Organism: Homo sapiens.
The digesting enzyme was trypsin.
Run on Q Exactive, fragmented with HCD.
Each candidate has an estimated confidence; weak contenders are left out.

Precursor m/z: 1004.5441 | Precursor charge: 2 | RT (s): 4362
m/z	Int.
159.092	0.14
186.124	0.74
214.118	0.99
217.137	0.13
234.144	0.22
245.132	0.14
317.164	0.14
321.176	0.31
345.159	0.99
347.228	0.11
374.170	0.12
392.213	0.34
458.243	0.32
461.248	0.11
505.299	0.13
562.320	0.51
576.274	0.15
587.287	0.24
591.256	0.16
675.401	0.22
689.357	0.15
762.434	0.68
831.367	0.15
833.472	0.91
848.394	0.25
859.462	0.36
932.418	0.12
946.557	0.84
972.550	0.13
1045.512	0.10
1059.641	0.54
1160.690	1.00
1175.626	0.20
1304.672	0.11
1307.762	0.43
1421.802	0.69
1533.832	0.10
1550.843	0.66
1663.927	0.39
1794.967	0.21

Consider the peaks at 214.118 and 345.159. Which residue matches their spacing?
The separation is 131.041, consistent with methionine (M) at residue mass 131.040.

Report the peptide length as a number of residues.
19 residues in total.

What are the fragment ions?
  234.144 y2+ +SK
  321.176 y3+ +S
  392.213 y4+ +A
  505.299 y5+ +L
  562.320 y6+ +G
  675.401 y7+ +L
  762.434 y8+ +S
  833.472 y9+ +A
  946.557 y10+ +L
  1059.641 y11+ +L
  1160.690 y12+ +T
  1307.762 y13+ +F
  1421.802 y14+ +N
  1550.843 y15+ +E
  1663.927 y16+ +L
  1794.967 y17+ +M
  214.118 b2+ +NV
  345.159 b3+ +M
  458.243 b4+ +L
  587.287 b5+ +E
  848.394 b7+ +NF
  831.367 b7-NH3+
  932.418 b8-NH3+
  1045.512 b9-NH3+
  186.124 a2+
  317.164 a3+
  217.137 internal ML-CO
  245.132 internal ML

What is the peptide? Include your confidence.
NVMLENFTLLASLGLASSK [very strong, 99%]

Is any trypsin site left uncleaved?
Zero missed sites.

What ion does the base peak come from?
Ion y12+ is the peak at m/z 1160.690: the last 12 residues (TLLASLGLASSK), charge 1+.

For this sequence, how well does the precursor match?
The expected m/z is 1004.5428, making the error +1.3 ppm.